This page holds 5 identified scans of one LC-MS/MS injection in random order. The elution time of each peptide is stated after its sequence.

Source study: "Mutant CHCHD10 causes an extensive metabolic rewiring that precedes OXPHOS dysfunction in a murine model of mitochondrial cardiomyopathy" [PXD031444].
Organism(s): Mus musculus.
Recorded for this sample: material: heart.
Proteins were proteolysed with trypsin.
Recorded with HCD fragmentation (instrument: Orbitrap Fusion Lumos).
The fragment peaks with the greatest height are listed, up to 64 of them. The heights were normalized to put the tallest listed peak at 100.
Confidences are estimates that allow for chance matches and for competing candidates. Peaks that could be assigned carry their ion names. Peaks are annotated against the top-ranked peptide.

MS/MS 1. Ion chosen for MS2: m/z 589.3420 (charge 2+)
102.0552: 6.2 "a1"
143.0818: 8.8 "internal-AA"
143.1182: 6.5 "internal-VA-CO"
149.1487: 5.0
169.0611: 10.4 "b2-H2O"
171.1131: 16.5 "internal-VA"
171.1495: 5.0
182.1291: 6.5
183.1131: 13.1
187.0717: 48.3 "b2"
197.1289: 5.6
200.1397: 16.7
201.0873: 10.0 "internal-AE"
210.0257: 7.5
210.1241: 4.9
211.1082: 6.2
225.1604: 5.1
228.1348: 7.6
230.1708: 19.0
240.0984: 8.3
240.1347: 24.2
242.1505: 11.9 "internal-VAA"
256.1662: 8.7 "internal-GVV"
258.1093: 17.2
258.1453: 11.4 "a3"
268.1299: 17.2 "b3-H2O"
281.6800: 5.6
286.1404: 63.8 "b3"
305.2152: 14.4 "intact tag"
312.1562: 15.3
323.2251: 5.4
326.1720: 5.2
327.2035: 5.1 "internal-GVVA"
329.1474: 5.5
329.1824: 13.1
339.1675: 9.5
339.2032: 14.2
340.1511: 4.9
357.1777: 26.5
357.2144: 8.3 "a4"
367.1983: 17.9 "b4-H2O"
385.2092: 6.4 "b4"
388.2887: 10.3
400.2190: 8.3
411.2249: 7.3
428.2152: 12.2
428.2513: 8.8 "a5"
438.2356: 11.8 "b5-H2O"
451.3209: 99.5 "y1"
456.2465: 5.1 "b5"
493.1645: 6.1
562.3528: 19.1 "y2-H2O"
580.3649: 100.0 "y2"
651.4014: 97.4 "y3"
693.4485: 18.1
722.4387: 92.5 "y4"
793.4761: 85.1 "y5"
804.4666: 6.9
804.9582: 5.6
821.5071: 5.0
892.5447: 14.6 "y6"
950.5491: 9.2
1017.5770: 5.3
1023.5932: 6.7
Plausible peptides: {"EGVVAAAEK(tmtpro)": "confident"}
RT: 21.9 min

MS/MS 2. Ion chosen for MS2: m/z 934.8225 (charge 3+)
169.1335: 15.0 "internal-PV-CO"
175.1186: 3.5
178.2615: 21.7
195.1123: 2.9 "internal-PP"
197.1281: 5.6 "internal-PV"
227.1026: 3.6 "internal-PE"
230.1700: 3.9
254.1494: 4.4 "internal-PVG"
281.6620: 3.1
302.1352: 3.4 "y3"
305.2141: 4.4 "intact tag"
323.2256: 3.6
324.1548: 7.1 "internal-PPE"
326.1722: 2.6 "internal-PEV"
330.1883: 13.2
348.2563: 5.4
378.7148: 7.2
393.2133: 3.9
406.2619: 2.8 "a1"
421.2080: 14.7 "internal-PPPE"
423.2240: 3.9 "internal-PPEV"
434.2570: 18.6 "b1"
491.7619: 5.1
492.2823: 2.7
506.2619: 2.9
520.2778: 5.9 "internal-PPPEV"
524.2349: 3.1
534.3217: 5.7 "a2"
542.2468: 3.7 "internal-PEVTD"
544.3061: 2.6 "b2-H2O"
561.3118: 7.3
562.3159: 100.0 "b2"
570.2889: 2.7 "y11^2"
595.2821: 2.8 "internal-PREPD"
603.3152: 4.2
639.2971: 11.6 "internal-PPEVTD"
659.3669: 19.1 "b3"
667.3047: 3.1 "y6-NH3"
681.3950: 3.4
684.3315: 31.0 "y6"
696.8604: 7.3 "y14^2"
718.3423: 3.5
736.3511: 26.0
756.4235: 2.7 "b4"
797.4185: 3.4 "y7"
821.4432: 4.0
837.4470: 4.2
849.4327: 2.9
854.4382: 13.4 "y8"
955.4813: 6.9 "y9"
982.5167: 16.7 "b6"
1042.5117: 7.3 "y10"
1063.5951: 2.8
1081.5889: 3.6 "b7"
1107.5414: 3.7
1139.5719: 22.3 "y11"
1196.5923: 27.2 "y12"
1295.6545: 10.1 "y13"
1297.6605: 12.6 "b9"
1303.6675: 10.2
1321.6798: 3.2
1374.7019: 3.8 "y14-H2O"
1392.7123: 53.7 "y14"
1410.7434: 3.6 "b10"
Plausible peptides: {"(tmtpro)-EQPPPEVTDIPVGPSTGLPREPDA": "confident"}
RT: 67.2 min

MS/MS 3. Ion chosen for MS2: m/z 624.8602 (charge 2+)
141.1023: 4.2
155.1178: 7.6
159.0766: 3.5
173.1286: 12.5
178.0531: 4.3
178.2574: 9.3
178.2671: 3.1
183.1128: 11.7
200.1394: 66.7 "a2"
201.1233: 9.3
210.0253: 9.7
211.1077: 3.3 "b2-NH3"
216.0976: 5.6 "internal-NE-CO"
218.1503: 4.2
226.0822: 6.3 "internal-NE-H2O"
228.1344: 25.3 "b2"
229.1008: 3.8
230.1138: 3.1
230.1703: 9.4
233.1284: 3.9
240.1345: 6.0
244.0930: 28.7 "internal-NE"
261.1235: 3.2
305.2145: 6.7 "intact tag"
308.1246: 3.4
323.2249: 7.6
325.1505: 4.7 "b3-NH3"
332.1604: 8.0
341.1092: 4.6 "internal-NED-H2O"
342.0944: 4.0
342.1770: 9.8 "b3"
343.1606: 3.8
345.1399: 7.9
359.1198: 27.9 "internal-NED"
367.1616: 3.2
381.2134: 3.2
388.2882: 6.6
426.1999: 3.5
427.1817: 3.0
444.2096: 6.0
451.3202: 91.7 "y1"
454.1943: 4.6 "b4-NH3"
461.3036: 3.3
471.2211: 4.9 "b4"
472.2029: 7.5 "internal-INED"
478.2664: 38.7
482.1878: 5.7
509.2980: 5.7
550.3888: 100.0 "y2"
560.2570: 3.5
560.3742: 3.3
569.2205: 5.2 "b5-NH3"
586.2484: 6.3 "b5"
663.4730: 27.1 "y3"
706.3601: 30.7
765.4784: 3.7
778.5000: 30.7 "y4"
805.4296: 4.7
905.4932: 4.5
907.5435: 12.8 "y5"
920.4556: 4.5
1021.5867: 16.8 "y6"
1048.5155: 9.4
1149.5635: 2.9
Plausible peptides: {"NINEDIVK(tmtpro)": "confident"}
RT: 34.7 min

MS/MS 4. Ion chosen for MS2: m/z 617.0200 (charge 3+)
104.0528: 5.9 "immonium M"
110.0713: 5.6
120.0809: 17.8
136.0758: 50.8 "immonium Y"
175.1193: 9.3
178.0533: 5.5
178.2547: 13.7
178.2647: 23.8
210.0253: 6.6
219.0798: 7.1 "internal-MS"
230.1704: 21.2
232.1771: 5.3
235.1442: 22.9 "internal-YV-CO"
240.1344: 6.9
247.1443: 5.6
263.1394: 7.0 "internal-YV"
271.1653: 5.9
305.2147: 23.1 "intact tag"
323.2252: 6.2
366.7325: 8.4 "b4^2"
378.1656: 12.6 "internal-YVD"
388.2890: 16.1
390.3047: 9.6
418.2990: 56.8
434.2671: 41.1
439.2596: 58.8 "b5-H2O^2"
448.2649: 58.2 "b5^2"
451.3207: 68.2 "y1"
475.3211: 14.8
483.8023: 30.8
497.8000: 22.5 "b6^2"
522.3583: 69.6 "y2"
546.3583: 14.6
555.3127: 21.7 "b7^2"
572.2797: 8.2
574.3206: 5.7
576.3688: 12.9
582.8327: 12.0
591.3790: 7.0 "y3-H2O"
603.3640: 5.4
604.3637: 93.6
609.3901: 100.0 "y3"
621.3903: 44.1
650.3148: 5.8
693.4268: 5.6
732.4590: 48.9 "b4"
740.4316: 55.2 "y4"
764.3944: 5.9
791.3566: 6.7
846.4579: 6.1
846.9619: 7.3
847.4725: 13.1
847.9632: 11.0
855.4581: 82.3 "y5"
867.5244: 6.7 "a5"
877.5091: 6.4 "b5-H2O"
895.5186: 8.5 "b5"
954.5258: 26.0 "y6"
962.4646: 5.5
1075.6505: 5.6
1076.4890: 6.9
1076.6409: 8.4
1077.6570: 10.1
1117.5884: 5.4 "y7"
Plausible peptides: {"IGEK(tmtpro)YVDMSAK(tmtpro)": "confident"}
RT: 46.8 min

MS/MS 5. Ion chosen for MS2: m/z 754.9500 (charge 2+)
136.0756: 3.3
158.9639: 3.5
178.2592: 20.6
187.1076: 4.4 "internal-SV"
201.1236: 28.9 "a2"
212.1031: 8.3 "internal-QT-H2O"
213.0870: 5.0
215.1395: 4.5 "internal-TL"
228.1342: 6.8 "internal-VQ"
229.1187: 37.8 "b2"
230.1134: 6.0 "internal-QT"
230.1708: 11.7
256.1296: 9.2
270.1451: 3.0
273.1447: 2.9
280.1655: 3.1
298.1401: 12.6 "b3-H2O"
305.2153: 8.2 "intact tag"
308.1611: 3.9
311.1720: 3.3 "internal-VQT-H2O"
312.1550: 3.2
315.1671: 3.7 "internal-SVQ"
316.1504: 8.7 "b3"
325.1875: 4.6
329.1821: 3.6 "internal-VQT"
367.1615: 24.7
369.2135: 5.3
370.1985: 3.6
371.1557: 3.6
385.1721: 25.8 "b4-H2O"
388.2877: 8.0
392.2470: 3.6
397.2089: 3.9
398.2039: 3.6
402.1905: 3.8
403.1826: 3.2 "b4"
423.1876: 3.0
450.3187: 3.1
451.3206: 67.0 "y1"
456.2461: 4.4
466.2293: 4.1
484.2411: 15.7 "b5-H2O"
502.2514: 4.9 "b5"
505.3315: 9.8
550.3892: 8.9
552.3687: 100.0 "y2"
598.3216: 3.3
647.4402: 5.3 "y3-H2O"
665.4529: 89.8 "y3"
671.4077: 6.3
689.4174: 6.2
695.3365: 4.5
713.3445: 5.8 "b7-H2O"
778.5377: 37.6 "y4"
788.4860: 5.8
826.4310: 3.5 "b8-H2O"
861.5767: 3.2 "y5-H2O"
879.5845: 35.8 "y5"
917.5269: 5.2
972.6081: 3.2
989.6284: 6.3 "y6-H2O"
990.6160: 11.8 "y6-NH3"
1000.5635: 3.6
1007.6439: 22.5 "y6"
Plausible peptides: {"DLSSVQTLLTK(tmtpro)": "confident"}
RT: 73.8 min